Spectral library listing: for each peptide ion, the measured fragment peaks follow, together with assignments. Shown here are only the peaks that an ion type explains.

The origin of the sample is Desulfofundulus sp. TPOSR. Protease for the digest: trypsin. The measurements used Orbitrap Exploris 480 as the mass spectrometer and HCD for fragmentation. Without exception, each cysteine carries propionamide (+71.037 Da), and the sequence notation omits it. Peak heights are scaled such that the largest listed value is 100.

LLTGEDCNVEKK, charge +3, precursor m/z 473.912
[1092.518,15.9] = y9
[1035.488,6.5] = y8
[1017.454,4.9] = y8-H2O
[906.446,28.1] = y7
[791.416,21.1] = y6
[653.825,16.9] = y11²⁺
[644.819,11.7] = y11-H2O²⁺
[617.370,10.8] = y5
[597.279,100.0] = y10²⁺
[588.779,9.7] = y10-NH3²⁺
[588.277,8.7] = y10-H2O²⁺
[546.755,41.4] = y9²⁺
[518.249,15.4] = y8²⁺
[509.245,12.5] = y8-H2O²⁺
[503.321,12.7] = y4
[453.723,11.5] = y7²⁺
[404.255,13.1] = y3
[403.151,8.5] = int(TGED)
[396.209,9.6] = y6²⁺
[386.243,6.2] = y3-H2O
[275.211,21.7] = y2
[227.178,20.4] = b2
[215.141,10.0] = int(LT)
[199.181,81.0] = a2
[187.146,21.1] = int(LT-CO)
[159.078,21.0] = int(TG)
[147.114,33.2] = y1
[141.069,5.5] = int(TG-H2O)
[131.083,5.5] = int(TG-CO)
[130.087,20.0] = y1-NH3
[129.103,47.5] = y1-H2O
[102.056,8.3] = Imm-E
Confidence: 0.99

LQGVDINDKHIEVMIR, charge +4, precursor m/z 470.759
[897.497,58.5] = y7
[760.441,60.2] = y6
[741.893,100.0] = y12²⁺
[733.379,12.3] = y12-NH3²⁺
[732.892,14.1] = y12-H2O²⁺
[731.397,9.7] = b13²⁺
[684.383,34.5] = y11²⁺
[647.357,70.3] = y5
[627.841,65.3] = y10²⁺
[619.329,27.0] = y10-NH3²⁺
[570.817,23.4] = y9²⁺
[546.963,19.6] = y14³⁺
[518.313,28.6] = y4
[513.298,15.2] = y8²⁺
[496.238,8.2] = b5-NH3
[495.261,17.7] = b5-H2O
[494.933,18.9] = y12³⁺
[458.187,7.8] = int(DIND)
[456.590,15.9] = y11³⁺
[449.254,43.7] = y7²⁺
[419.244,18.0] = y3
[358.171,11.2] = int(NDK)
[343.165,8.1] = int(DIN)
[288.205,9.1] = y2
[272.126,16.1] = int(GVD)
[242.151,23.9] = b2
[225.126,11.7] = b2-NH3
[175.119,31.6] = y1
[110.072,13.4] = Imm-H
[104.053,15.2] = Imm-M
[101.071,7.1] = Imm-Q
Confidence: 0.99

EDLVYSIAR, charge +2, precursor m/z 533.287
[936.515,2.8] = y8
[821.493,12.4] = y7
[708.407,31.3] = y6
[609.338,100.0] = y5
[592.317,3.3] = y5-NH3
[591.324,3.1] = y5-H2O
[457.233,1.2] = b4
[446.274,28.8] = y4
[439.218,3.4] = b4-H2O
[359.242,3.7] = y3
[358.163,14.3] = b3
[340.151,8.2] = b3-H2O
[330.167,1.5] = a3
[263.139,1.1] = int(VY)
[246.157,4.0] = y2
[245.078,24.3] = b2
[235.145,1.1] = int(VY-CO)
[227.067,7.1] = b2-H2O
[217.083,3.6] = a2
[213.161,1.7] = int(LV)
[201.125,2.1] = int(SI)
[185.166,4.2] = int(LV-CO)
[175.120,7.2] = y1
[173.130,1.3] = int(SI-CO)
[136.076,6.5] = Imm-Y
[102.055,3.4] = a1
Confidence: 0.99